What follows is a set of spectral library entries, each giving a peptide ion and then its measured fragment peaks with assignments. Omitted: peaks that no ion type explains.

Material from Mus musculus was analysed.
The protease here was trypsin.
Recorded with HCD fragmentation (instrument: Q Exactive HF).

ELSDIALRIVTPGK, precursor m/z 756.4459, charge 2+
129.102 866 <y1-18>
130.086 576 <y1-17>
147.113 1359 <y1>
155.082 302 <internal PG>
186.124 271 <y2-18>
199.108 114 <internal TP>
201.123 130 <internal LS>
204.134 1539 <y2>
215.139 2667 <a2>
225.123 598 <b2-18>
243.134 916 <b2>
283.176 638 <y3-18>
301.187 9999 <y3>
312.154 270 <b3-18>
316.152 230 <internal LSD>
384.224 343 <y4-18>
402.234 2737 <y4>
427.183 592 <b4-18>
445.193 868 <b4>
449.754 128 <b8^2+>
501.304 229 <y5>
530.282 256 <a5>
534.351 936 <y10^2+>
540.268 118 <b5-18>
558.278 207 <b5>
611.309 123 <b6-18>
629.318 255 <b6>
635.379 1063 <y12^2+>
691.921 523 <y13^2+>
747.439 2697 <prec-18^2+>
770.492 661 <y7>
880.486 200 <b8-18>
883.572 967 <y8>
898.500 613 <b8>
937.577 200 <y9-17>
954.610 2438 <y9>
983.587 228 <a9>
1011.583 770 <b9>
1067.696 735 <y10>
1092.644 377 <b10-18>
1110.651 2533 <b10>
1165.692 219 <y11-17>
1182.720 748 <y11>
1183.710 1286 <a11>
1193.693 2402 <b11-18>
1211.700 5996 <b11>
1269.754 2111 <y12>
1365.773 508 <b13>
Match confidence: firm, 99%

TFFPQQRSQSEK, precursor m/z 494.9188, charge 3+
101.071 979 <Q immonium>
102.055 981 <E immonium>
120.081 2267 <F immonium>
129.102 9999 <y1-18>
130.087 1526 <y1-17>
147.113 2189 <y1>
173.092 566 <y3-18^2+>
221.128 4960 <a2>
249.123 1333 <b2>
363.186 509 <y3>
544.278 4663 <y9^2+>
617.814 3642 <y10^2+>
716.363 1003 <y6-18>
862.438 387 <y7>
990.499 466 <y8>
1087.550 362 <y9>
Match confidence: firm, 99%

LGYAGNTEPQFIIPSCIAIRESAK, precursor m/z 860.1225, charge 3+
101.071 494 <Q immonium>
120.081 3473 <F immonium>
129.102 1508 <y1-18>
130.086 922 <y1-17>
136.076 4843 <Y immonium>
147.112 1654 <y1>
171.113 471 <b2>
199.180 1203 <internal II-28>
200.139 611 <y2-18>
201.124 482 <y2-17>
226.118 1220 <internal PQ>
227.175 1595 <internal II>
292.129 538 <internal GYA>
334.177 1332 <b3>
373.188 949 <internal PQF>
486.273 1413 <internal PQFI>
559.253 703 <b6-17>
587.817 4153 <y11^2+>
599.359 870 <internal PQFII>
644.361 801 <y12^2+>
774.454 914 <y7>
788.365 506 <b8-18>
789.354 649 <b8-17>
806.369 839 <b8>
886.990 4159 <y16^2+>
990.527 692 <y9>
1002.023 539 <y18^2+>
1031.476 1288 <b10>
1050.546 679 <y19-17^2+>
1077.561 793 <y10>
1087.567 1181 <y20^2+>
1161.544 557 <b11-17>
1174.626 9999 <y11>
1178.539 1164 <b11>
1287.717 1873 <y12>
1400.783 756 <y13>
1547.855 556 <y14>
Match confidence: good, 90%